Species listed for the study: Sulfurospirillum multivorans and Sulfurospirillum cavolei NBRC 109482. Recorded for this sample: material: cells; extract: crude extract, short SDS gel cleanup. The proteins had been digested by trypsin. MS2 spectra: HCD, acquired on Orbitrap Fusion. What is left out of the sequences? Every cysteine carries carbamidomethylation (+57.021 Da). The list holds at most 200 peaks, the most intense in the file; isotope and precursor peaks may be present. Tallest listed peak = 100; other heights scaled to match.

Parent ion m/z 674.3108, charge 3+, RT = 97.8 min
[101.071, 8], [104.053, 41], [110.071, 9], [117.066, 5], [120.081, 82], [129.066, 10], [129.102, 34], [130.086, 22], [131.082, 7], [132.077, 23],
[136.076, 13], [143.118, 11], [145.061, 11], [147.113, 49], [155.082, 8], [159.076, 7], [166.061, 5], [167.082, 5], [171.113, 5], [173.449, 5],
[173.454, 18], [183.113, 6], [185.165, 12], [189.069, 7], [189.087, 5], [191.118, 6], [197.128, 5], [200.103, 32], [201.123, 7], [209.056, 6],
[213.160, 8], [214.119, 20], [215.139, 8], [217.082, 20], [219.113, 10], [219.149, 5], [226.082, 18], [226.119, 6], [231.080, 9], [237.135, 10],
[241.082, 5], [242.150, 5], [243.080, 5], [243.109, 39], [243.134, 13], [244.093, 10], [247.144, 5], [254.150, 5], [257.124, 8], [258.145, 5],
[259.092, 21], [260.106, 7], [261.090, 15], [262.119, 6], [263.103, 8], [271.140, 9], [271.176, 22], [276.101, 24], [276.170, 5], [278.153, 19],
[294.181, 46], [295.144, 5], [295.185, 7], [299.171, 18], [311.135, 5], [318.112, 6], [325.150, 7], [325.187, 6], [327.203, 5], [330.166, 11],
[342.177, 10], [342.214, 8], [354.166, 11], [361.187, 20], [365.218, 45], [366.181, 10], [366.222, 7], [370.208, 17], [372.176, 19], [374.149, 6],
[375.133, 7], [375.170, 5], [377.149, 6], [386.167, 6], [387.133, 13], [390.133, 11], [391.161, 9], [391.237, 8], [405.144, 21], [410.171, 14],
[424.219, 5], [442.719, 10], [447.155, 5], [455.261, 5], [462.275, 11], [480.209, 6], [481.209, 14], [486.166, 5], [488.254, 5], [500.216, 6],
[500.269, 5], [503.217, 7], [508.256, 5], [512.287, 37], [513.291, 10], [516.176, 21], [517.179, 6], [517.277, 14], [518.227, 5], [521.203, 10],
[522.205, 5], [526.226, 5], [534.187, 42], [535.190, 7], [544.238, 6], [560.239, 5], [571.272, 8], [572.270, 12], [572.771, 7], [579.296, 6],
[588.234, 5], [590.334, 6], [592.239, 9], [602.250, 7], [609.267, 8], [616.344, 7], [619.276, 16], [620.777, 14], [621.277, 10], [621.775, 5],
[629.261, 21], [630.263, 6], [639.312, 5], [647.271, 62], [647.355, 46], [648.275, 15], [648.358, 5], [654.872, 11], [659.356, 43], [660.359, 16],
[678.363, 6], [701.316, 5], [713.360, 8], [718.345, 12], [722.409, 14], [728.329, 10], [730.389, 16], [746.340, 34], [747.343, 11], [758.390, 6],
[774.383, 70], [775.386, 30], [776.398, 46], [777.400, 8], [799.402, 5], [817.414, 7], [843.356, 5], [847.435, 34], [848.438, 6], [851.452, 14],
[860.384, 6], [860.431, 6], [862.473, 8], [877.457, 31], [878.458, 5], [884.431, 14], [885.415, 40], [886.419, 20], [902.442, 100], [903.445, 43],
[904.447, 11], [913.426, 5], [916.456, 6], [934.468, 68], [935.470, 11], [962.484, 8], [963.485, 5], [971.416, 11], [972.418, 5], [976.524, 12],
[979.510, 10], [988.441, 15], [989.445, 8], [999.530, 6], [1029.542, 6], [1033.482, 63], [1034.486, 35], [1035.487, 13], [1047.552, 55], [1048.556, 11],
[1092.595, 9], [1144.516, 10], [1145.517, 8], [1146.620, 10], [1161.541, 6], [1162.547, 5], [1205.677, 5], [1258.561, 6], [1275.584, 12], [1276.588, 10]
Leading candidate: SGMEELVNQMQDFFAFK
P(correct): 99%
Formula: C90H133N21O28S2
Calculated mass: 2019.9070 Da
Precursor mass error: +1.7 ppm
Protein: Aspartate-semialdehyde dehydrogenase (asd, A0AA86ALF7)
Protein positions: 168-184
Organism: Sulfurospirillum multivorans
Ion assignments: y1 at 147.11; y2 at 294.18; y3 at 365.22; y3++ at 183.11; y4 at 512.29; y5 at 659.36; y6 at 774.38; y7 at 902.44; y8 at 1033.48; y9 at 1161.54; y10 at 1275.58; b2 at 145.06; b3 at 276.10; b4 at 405.14; b5 at 534.19; b6 at 647.27; b7 at 746.34; b8 at 860.38; b9 at 988.44; y1-H2O at 129.10; y1-NH3 at 130.09; y2-H2O at 276.17; y7-H2O at 884.43; y7-NH3 at 885.42; y7-H2O++ at 442.72; y9-NH3 at 1144.52; y9-H2O++ at 572.27; y10-NH3 at 1258.56; b4-H2O at 387.13; b5-H2O at 516.18; b6-H2O at 629.26; b7-H2O at 728.33; b8-NH3 at 843.36; b9-NH3 at 971.42; a2 at 117.07; a4 at 377.15; a6 at 619.28; a7 at 718.35; int. LV-CO at 185.17; int. GM at 189.07; int. FA-CO at 191.12; int. LV at 213.16; int. VN at 214.12; int. EL-CO at 215.14; int. FA at 219.11; int. EE-H2O at 241.08; int. ME-H2O at 243.08; int. NQ at 243.11; int. EL at 243.13; int. QD at 244.09; int. EE at 259.09; int. QM at 260.11; int. ME at 261.09; int. DF at 263.10; int. FF at 295.14; int. GME at 318.11; int. LVN at 327.20; int. VNQ at 342.18; int. EEL-H2O at 354.17; int. FFA at 366.18; int. EEL at 372.18; int. NQM at 374.15; int. MQD at 375.13; int. MEE at 390.13; int. QDF at 391.16; int. DFF at 410.17; int. GMEE at 447.16; int. LVNQ at 455.26; int. DFFA at 481.21; int. MEEL at 503.22; int. MQDF at 522.21; imm(Q) at 101.07; imm(M) at 104.05; imm(F) at 120.08; y2 iso1 at 295.19; y3 iso1 at 366.22; y4 iso1 at 513.29; b5-H2O iso1 at 517.18; b5 iso1 at 535.19; y9-H2O++ iso1 at 572.77; b6-H2O iso1 at 630.26; b6 iso1 at 648.28; y5 iso1 at 660.36; b7 iso1 at 747.34; y6 iso1 at 775.39; y7-NH3 iso1 at 886.42; y7 iso1 at 903.45; y7 iso2 at 904.45; b9-NH3 iso1 at 972.42; b9 iso1 at 989.45; y8 iso1 at 1034.49; y8 iso2 at 1035.49; y9-NH3 iso1 at 1145.52; y9 iso1 at 1162.55; y10 iso1 at 1276.59
Looks chimeric with: AGAVAFVNFVLSAEGQAIMK/3 at m/z 675.03, with b2 at 129.07; b3 at 200.10; y2 at 278.15; b4 at 299.17; b5 at 370.21; y3 at 391.24; y4 at 462.28; b6 at 517.28; y5 at 590.33; b7 at 616.34; y6 at 647.36; b8 at 730.39; y7 at 776.40; y8 at 847.44; b9 at 877.46; y9 at 934.47; b10 at 976.52; y10 at 1047.55; y11 at 1146.62